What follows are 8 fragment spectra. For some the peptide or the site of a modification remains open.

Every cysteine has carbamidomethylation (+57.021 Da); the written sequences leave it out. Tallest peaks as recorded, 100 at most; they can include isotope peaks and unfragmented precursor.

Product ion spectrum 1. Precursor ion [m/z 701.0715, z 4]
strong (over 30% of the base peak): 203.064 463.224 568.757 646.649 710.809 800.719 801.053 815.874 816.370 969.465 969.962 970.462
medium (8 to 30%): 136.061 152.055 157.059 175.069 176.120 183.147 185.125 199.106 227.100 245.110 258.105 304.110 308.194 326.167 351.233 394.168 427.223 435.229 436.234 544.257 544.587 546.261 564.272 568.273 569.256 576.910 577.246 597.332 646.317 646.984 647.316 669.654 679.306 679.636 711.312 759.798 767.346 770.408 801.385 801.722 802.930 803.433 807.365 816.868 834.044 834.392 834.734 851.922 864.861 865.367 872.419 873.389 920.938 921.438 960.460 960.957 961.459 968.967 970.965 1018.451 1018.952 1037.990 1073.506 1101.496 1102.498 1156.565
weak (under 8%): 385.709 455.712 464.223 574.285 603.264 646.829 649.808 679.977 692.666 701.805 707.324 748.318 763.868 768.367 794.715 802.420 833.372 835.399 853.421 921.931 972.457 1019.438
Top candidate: SDTPEVHPPLPISQS[+79.9663]PENESNDR[+10.0083]R[+10.0083] (confidence 95%)
Error: +0.0 ppm | Precursor neutral mass: 2800.257 Da
Ion assignments: 969.47 = y17-H3PO4++, 969.96 = y17-H3PO4++ iso1, 815.87 = y14-H3PO4++, 568.76 = y9++, 203.06 = b2+, 710.81 = y12-H3PO4++, 816.37 = y14-H3PO4++ iso1, 970.46 = y17-H3PO4++ iso2, 463.22 = internal PEVH, 1018.45 = y17++, 175.07 = a2+, 569.26 = y9++ iso1, 921.44 = y16-H3PO4++ iso1, 920.94 = y16-H3PO4++, 1018.95 = y17++ iso1, 679.31 = y17+++, 970.97 = y17-H3PO4++ iso3, 711.31 = y12-H3PO4++ iso1, 351.23 = y2+, 176.12 = y2++, 304.11 = b3+, 227.10 = internal PE, 767.35 = y13-H3PO4++, 816.87 = y14-H3PO4++ iso2, 185.13 = y1+, 864.86 = y14++, 759.80 = y12++, 873.39 = b16-NH3++, 865.37 = y14++ iso1, 576.91 = y14+++, 679.64 = y17+++ iso1, 326.17 = internal PEV, 1037.99 = y18-H3PO4++, 577.25 = y14+++ iso1, 872.42 = y15-H3PO4++, 1073.51 = b10+, 308.19 = internal PPL, 199.11 = internal TP, 464.22 = internal PEVH iso1, 679.98 = y17+++ iso2, 833.37 = b15++, 921.93 = y16-H3PO4++ iso2, 603.26 = y10-H3PO4++, 455.71 = y7++, 1019.44 = y17++ iso2, 748.32 = b7-H2O+

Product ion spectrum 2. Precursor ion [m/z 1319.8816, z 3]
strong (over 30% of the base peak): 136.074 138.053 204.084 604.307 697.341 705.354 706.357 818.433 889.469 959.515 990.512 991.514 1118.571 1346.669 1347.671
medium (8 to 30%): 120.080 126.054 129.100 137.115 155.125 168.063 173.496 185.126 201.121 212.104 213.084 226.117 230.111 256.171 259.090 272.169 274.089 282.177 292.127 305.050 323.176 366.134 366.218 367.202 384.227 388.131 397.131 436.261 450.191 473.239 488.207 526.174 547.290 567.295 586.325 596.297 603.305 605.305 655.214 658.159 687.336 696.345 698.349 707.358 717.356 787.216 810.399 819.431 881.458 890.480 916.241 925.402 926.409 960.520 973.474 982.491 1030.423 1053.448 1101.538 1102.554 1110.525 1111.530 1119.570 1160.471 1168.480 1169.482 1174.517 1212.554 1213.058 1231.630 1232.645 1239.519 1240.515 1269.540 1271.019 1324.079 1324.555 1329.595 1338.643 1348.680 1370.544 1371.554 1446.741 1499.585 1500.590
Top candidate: K[+8.0142]GELMENDQDAMEYS[+79.9663]S[+79.9663]EEEEVDLQTALTGYQTK[+8.0142] (confidence 90%)
Error: +2.9 ppm | Precursor neutral mass: 3956.623 Da
Ion assignments: 604.31 = y5+, 705.35 = y6+, 990.51 = y9+, 818.43 = y7+, 1346.67 = y12+, 889.47 = y8+, 1118.57 = y10+, 1347.67 = y12+ iso1, 991.51 = y9+ iso1, 136.07 = immonium Y, 706.36 = y6+ iso1, 819.43 = y7+ iso1, 1168.48 = b10+, 1370.54 = b12+, 547.29 = y4+, 1499.59 = b13+, 925.40 = b8+, 1119.57 = y10+ iso1, 605.31 = y5+ iso1, 1500.59 = b13+ iso1, 1239.52 = b11+, 384.23 = y3+, 1371.55 = b12+ iso1, 1053.45 = b9+, 366.22 = y3-H2O+, 256.17 = y2+, 1231.63 = y11+, 1101.54 = y10-NH3+, 367.20 = y3-NH3+, 259.09 = internal EE, 567.30 = b5+, 1232.65 = y11+ iso1, 137.12 = y1-H2O+, 1240.52 = b11+ iso1, 450.19 = internal TGYQ, 926.41 = b8+ iso1, 696.35 = b6+, 388.13 = internal EEE, 1169.48 = b10+ iso1, 155.13 = y1+, 1348.68 = y12+ iso2, 436.26 = b4+, 230.11 = internal QT, 890.48 = y8+ iso1, 185.13 = internal AL, 120.08 = y2-NH3++, 323.18 = b3+, 212.10 = internal QT-H2O, 1102.55 = y10-NH3+ iso1, 707.36 = y6+ iso2, 687.34 = y6-H2O+, 488.21 = internal LMEN, 292.13 = internal YQ, 973.47 = y9-NH3+

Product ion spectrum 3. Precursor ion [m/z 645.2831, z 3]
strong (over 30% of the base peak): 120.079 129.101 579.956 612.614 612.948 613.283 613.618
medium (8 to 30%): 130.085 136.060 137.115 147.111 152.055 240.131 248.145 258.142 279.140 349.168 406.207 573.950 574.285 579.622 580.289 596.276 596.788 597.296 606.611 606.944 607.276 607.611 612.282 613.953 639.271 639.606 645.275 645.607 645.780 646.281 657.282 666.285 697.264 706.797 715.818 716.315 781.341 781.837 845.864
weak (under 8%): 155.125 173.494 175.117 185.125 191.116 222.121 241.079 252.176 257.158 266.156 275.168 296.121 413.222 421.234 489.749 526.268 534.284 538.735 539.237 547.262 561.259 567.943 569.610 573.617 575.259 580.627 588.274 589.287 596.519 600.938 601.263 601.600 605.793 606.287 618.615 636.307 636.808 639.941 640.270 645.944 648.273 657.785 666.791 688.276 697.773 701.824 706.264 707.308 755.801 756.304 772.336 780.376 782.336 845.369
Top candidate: ERRDAS[+79.9663]EETSTSVMQK (confidence 95%)
Error: +1.4 ppm | Precursor neutral mass: 1932.827 Da
Ion assignments: 612.61 = prec-H3PO4+++, 612.95 = prec-H3PO4+++ iso1, 613.62 = prec-H3PO4+++ iso3, 613.28 = prec-H3PO4+++ iso2, 129.10 = y1-H2O+, 645.28 = prec+++, 645.61 = prec+++ iso1, 781.34 = b14-H3PO4++, 258.14 = y2-NH3+, 715.82 = b13-H3PO4++, 147.11 = y1+, 666.29 = b12-H3PO4++, 349.17 = b6-H3PO4++, 639.27 = prec-H2O+++, 639.61 = prec-H2O+++ iso1, 781.84 = b14-H3PO4++ iso1, 716.32 = b13-H3PO4++ iso1, 845.86 = b15-H3PO4++ iso1, 279.14 = b4++, 130.09 = y1-NH3+, 406.21 = y3+, 845.37 = b15-H3PO4++, 756.30 = b13-H2O++ iso1, 782.34 = b14-H3PO4++ iso2, 706.26 = b12-H2O++, 640.27 = prec-H2O+++ iso3, 755.80 = b13-H2O++, 257.16 = y2-H2O+, 666.79 = b12-H3PO4++ iso1, 275.17 = y2+, 780.38 = y7+, 561.26 = y10-H2O++, 645.94 = prec+++ iso2, 639.94 = prec-H2O+++ iso2

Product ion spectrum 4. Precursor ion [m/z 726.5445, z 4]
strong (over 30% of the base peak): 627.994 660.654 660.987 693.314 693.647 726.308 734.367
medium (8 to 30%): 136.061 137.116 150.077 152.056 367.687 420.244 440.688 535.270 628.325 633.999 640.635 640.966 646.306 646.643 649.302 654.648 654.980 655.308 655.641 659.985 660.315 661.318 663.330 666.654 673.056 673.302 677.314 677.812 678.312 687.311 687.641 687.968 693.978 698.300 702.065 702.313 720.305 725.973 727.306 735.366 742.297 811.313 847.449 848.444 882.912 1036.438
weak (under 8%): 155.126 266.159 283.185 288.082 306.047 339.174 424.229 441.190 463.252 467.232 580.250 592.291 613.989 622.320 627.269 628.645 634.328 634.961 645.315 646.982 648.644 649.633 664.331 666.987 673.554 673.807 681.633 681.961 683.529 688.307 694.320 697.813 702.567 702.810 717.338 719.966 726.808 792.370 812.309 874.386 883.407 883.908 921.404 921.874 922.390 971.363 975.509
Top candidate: K[+8.0142]SDGACDS[+79.9663]PSS[+79.9663]DK[+8.0142]ENSSQIAQDHQK[+8.0142] (confidence 30%); or K[+8.0142]SDGACDS[+79.9663]PS[+79.9663]SDK[+8.0142]ENSSQIAQDHQK[+8.0142] (confidence 25%); or K[+8.0142]SDGACDS[+79.9663]PSSDK[+8.0142]ENSS[+79.9663]QIAQDHQK[+8.0142] (confidence 15%); or K[+8.0142]SDGACDS[+79.9663]PSSDK[+8.0142]ENS[+79.9663]SQIAQDHQK[+8.0142] (confidence 15%)
The peaks do not settle the modification site.
Precursor neutral mass: 2902.149 Da
Ion assignments (first sequence): 734.37 = y6+, 847.45 = y7+, 663.33 = y5+, 137.12 = y1-H2O+, 811.31 = b8-H3PO4+, 735.37 = y6+ iso1, 420.24 = y3+, 535.27 = y4+, 848.44 = y7+ iso1, 367.69 = y6++, 646.31 = y5-NH3+, 742.30 = b7+, 645.32 = y5-H2O+, 717.34 = y6-NH3+, 266.16 = y2-NH3+, 424.23 = y7++, 664.33 = y5+ iso1, 812.31 = b8-H3PO4+ iso1, 339.17 = b3+, 467.23 = b5+, 627.27 = b6+, 155.13 = y1+, 283.19 = y2+, 975.51 = y8+

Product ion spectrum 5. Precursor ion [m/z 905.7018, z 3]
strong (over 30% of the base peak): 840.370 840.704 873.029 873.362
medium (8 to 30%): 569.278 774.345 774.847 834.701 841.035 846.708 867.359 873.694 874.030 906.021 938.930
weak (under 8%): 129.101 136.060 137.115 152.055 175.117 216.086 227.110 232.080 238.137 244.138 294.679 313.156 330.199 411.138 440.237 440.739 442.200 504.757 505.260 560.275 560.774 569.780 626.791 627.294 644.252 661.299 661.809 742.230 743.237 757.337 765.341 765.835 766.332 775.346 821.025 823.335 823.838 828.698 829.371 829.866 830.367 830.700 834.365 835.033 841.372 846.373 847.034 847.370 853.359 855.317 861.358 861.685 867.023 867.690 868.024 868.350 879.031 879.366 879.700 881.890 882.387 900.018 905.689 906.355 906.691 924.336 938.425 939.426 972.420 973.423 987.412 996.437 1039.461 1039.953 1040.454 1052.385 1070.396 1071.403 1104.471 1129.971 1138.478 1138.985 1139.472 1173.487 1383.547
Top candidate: SRS[+79.9663]ESDLSQPES[+79.9663]DEEGYALSGRR (confidence 90%)
Error: -0.8 ppm | Precursor neutral mass: 2714.084 Da
Ion assignments: 873.36 = prec-H3PO4+++ iso1, 873.03 = prec-H3PO4+++, 873.69 = prec-H3PO4+++ iso2, 906.02 = prec+++ iso1, 569.28 = y10++, 774.35 = y14-H3PO4++, 774.85 = y14-H3PO4++ iso1, 938.93 = y17-H3PO4++ iso1, 874.03 = prec-H3PO4+++ iso3, 938.43 = y17-H3PO4++, 569.78 = y10++ iso1, 905.69 = prec+++, 440.24 = y8++, 906.36 = prec+++ iso2, 742.23 = b6+, 626.79 = y11++, 1070.40 = b9+, 504.76 = y9++, 972.42 = b9-H3PO4+, 644.25 = b6-H3PO4+, 882.39 = y16-H3PO4++ iso1, 1052.39 = b9-H2O+, 823.84 = y14++ iso1, 939.43 = y17-H3PO4++ iso2, 823.34 = y14++, 442.20 = b4-H3PO4+, 175.12 = y1+, 1039.95 = y19-H3PO4++ iso1, 661.30 = y12-H3PO4++, 900.02 = prec-NH3+++, 987.41 = y17++, 775.35 = y14-H3PO4++ iso2, 440.74 = y8++ iso1, 627.29 = y11++ iso1, 924.34 = b8-H2O+, 906.69 = prec+++ iso3, 973.42 = b9-H3PO4+ iso1, 227.11 = b2-NH3+, 881.89 = y16-H3PO4++, 330.20 = y6++, 505.26 = y9++ iso1, 1039.46 = y19-H3PO4++, 855.32 = b7+, 560.77 = y10-H2O++ iso1, 1071.40 = b9+ iso1, 244.14 = b2+, 294.68 = y5++, 560.28 = y10-H2O++, 313.16 = b3-H3PO4+, 661.81 = y12-H3PO4++ iso1, 743.24 = b6+ iso1, 238.14 = y4++, 757.34 = b7-H3PO4+, 1040.45 = y19-H3PO4++ iso2

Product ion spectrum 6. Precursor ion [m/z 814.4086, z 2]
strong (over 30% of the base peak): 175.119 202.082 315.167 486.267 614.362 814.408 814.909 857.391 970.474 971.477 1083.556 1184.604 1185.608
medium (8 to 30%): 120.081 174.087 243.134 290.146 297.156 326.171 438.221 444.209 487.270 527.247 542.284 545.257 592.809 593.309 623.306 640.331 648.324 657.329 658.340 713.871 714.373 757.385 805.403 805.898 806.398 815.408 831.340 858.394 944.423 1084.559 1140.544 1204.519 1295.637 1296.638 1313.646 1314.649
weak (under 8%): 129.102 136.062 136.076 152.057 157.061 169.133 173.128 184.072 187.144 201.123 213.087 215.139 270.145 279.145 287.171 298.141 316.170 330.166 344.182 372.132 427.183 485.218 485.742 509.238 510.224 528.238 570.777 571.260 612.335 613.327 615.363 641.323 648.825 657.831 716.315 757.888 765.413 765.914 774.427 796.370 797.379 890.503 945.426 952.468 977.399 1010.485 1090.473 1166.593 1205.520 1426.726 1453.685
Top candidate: NSLETLLY[+79.9663]KPVDR (confidence 99%)
Error: +0.5 ppm | Precursor neutral mass: 1626.803 Da
Ion assignments: 970.47 = y7+, 857.39 = y6+, 1184.60 = y9+, 486.27 = y4+, 1083.56 = y8+, 814.41 = prec++, 814.91 = prec++ iso1, 175.12 = y1+, 315.17 = b3+, 202.08 = b2+, 971.48 = y7+ iso1, 1185.61 = y9+ iso1, 614.36 = y5+, 1295.64 = y10-H2O+, 1313.65 = y10+, 858.39 = y6+ iso1, 297.16 = b3-H2O+, 805.90 = prec-NH3++, 290.15 = y2+, 592.81 = y9++, 1084.56 = y8+ iso1, 527.25 = b5-H2O+, 174.09 = a2+, 713.87 = y11++, 444.21 = b4+, 757.39 = y12++, 1314.65 = y10+ iso1, 640.33 = b6-H2O+, 1296.64 = y10-H2O+ iso1, 657.33 = y10++, 545.26 = b5+, 714.37 = y11++ iso1, 243.13 = internal LE, 806.40 = prec-NH3++ iso1, 805.40 = prec-H2O++, 487.27 = y4+ iso1, 815.41 = prec++ iso2, 648.32 = y10-H2O++, 326.17 = internal LET-H2O, 593.31 = y9++ iso1, 542.28 = y8++, 658.34 = b6+, 485.74 = y7++, 615.36 = y5+ iso1, 344.18 = internal LET, 1426.73 = y11+, 765.91 = prec-H3PO4++ iso1, 757.89 = y12++ iso1, 298.14 = b3-NH3+, 330.17 = internal SLE, 184.07 = b2-H2O+, 648.83 = y10-H2O++ iso1, 215.14 = internal TL, 952.47 = y7-H2O+, 173.13 = internal SL-CO, 1166.59 = y9-H2O+, 485.22 = internal LY[+79.9663]K, 571.26 = internal TLLY[+79.9663], 201.12 = internal SL, 287.17 = a3+, 316.17 = b3+ iso1, 765.41 = prec-H3PO4++, 657.83 = y10++ iso1, 427.18 = b4-NH3+, 372.13 = internal Y[+79.9663]K, 136.08 = immonium Y, 187.14 = internal TL-CO, 1453.69 = b12+

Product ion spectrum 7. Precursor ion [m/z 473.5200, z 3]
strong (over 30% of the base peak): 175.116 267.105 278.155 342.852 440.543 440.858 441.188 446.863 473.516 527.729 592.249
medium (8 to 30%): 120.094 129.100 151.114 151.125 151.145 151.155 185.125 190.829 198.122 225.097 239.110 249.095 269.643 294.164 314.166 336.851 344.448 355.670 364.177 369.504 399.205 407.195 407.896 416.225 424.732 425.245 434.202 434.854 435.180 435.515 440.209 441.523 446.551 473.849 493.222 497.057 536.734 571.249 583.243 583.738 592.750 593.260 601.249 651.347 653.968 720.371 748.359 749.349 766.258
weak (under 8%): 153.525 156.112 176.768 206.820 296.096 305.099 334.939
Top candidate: HES[+79.9663]EEGDSHRR (confidence 99%)
Error: +0.7 ppm | Precursor neutral mass: 1417.538 Da
Ion assignments: 440.86 = prec-H3PO4+++, 278.16 = y4++, 592.25 = y10-H3PO4++, 527.73 = y9-H3PO4++, 473.52 = prec+++, 267.11 = b2+, 441.19 = prec-H3PO4+++ iso1, 175.12 = y1+, 441.52 = prec-H3PO4+++ iso2, 364.18 = y6++, 239.11 = a2+, 592.75 = y10-H3PO4++ iso1, 493.22 = y8++, 593.26 = y10-H3PO4++ iso2, 766.26 = b7-H3PO4+, 473.85 = prec+++ iso1, 294.16 = internal HR, 225.10 = internal SH, 249.10 = b2-H2O+, 269.64 = y4-NH3++

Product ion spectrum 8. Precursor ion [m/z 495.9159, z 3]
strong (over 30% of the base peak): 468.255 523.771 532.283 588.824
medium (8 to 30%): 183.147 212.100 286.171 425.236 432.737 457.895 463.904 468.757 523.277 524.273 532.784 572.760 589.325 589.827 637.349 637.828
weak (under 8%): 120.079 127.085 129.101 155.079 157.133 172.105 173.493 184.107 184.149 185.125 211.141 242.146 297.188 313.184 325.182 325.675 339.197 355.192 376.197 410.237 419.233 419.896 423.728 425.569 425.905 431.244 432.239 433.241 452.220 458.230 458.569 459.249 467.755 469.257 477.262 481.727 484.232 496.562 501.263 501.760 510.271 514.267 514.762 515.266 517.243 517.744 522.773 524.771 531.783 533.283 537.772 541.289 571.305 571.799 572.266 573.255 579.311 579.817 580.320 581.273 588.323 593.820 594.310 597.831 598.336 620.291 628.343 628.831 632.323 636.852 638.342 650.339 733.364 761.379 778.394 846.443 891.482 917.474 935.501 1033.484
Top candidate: GGPLQALTR[+10.0083]ES[+79.9663]TR[+10.0083] (confidence 90%); or GGPLQALTR[+10.0083]EST[+79.9663]R[+10.0083] (confidence 5%)
The peaks do not settle the modification site.
Error: +0.5 ppm | Precursor neutral mass: 1484.726 Da
Ion assignments (first sequence): 532.28 = y9-H3PO4++, 588.82 = y10-H3PO4++, 468.26 = y8-H3PO4++, 532.78 = y9-H3PO4++ iso1, 183.15 = internal PL-CO, 589.33 = y10-H3PO4++ iso1, 637.35 = b7+, 286.17 = y2+, 457.90 = y11+++, 212.10 = b3+, 468.76 = y8-H3PO4++ iso1, 432.74 = y7-H3PO4++, 572.76 = y9-NH3++, 589.83 = y10-H3PO4++ iso2, 211.14 = internal PL, 185.13 = y1+, 297.19 = a4+, 533.28 = y9-H3PO4++ iso2, 517.24 = y8++, 572.27 = y9-H2O++, 376.20 = y6-H3PO4++, 458.23 = y11+++ iso1, 339.20 = internal PLQ, 127.09 = internal GP-CO, 581.27 = y9++, 484.23 = y4-H3PO4+, 155.08 = internal GP, 242.15 = internal LQ, 638.34 = b7+ iso1, 573.26 = y9-NH3++ iso1, 650.34 = y5-H3PO4+, 184.15 = internal PL-CO iso1, 325.18 = b4+, 469.26 = y8-H3PO4++ iso2, 355.19 = y3-H3PO4+, 325.68 = y5-H3PO4++, 481.73 = y7++, 313.18 = internal LQA, 935.50 = y8-H3PO4+, 458.57 = y11+++ iso2, 433.24 = y7-H3PO4++ iso1, 184.11 = a3+, 410.24 = internal PLQA, 1033.48 = y8+, 517.74 = y8++ iso1

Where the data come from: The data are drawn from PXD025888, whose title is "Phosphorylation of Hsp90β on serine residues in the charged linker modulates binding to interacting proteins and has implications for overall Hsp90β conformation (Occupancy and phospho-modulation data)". The biological source of the sample is Homo sapiens. MS used: Orbitrap Fusion.